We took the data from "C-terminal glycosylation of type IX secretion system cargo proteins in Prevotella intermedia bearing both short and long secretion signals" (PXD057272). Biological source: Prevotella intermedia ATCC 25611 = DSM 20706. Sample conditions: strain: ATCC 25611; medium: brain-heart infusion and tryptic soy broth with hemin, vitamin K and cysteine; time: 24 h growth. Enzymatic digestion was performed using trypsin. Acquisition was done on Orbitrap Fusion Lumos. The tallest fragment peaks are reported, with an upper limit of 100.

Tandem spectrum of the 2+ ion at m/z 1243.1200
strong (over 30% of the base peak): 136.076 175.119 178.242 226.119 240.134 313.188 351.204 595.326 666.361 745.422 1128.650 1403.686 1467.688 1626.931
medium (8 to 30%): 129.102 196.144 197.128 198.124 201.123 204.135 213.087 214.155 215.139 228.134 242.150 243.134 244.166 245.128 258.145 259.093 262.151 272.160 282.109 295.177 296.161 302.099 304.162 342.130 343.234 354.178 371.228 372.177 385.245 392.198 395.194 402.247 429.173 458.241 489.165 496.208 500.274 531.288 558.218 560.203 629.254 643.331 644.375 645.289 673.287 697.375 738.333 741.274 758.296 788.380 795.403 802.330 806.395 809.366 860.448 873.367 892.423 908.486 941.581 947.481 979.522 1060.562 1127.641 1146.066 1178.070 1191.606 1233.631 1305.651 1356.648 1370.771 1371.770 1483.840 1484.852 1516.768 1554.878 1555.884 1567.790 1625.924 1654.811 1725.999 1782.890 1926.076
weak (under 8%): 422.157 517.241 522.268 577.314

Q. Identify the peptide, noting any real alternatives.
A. VTGIIEEYLPDEM[Oxidation]AIEAPFFGK
Confidence: very likely
Lower-ranked matches: nothing close

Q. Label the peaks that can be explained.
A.
ion	m/z
y1-H2O	129.102
immonium Y	136.076
b2	201.123
y2	204.135
b3-H2O	240.134
b3	258.145
internal TGI	272.160
internal PDE	342.130
a4	343.234
y3	351.204
b4	371.228
internal IEE	372.177
internal TGII	385.245
internal PFF	392.198
internal EEY	422.157
internal PDEM[Oxidation]	489.165
internal PDEM[Oxidation]A	560.203
y5	595.326
y6	666.361
internal PDEM[Oxidation]AI	673.287
y7	795.403
y8	908.486
y9	979.522
y13-CH4SO	1403.686
y13	1467.688
y14-CH4SO	1516.768
Likely also present: QIAYPQQSVYNMLSDLTNIER/2 at m/z 1242.12, with y1 175.119, b2 242.150, y2 304.162, b3 313.188, y4 531.288, y6 745.422, y7 860.448, y8 947.481, y9 1060.562, y10 1191.606, y11 1305.651, y14 1654.811